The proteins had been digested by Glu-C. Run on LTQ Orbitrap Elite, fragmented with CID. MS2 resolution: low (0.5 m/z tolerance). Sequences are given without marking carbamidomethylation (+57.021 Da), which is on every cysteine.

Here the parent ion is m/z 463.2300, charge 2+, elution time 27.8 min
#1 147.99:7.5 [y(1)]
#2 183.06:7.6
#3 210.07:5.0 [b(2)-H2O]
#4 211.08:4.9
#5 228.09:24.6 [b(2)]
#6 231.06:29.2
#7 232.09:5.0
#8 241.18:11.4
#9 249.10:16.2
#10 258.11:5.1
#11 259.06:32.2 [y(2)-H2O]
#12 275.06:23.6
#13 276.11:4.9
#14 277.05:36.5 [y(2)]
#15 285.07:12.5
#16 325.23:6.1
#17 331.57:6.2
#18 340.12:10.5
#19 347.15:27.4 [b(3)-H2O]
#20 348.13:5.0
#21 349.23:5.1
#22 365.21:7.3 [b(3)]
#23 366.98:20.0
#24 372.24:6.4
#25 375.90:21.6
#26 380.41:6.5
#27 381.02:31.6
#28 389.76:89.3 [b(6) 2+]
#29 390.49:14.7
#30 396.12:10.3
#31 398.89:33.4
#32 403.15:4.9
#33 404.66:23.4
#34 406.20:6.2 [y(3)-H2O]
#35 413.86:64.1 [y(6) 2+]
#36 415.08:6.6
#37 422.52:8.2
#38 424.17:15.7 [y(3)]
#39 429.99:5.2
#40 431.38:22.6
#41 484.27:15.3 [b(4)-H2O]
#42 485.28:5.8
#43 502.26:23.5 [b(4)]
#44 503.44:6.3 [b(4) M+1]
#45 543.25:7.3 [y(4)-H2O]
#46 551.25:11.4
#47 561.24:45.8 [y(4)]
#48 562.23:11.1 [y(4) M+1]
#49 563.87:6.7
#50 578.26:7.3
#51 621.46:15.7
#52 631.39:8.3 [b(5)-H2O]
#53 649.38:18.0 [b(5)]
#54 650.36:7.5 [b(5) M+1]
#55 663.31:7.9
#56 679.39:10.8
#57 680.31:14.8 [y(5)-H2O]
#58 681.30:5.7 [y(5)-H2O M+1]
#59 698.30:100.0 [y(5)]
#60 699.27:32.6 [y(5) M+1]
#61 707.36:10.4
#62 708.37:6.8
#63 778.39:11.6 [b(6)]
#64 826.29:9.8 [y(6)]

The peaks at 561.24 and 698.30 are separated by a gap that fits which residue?
Measured gap 137.06 versus residue mass 137.06: a match to histidine (H).

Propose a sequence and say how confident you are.
VKHHFEE
Estimated confidence: 99%

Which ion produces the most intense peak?
m/z 698.30, ion y(5), the last 5 residues (HHFEE), charge 1+.

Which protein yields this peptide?
Cytochrome b-c1 complex subunit 6 (qcr6, O42932), residues 166 to 172.

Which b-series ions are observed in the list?
b2, b3, b4, b5 and b6.

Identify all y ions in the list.
y1, y2, y3, y4, y5 and y6.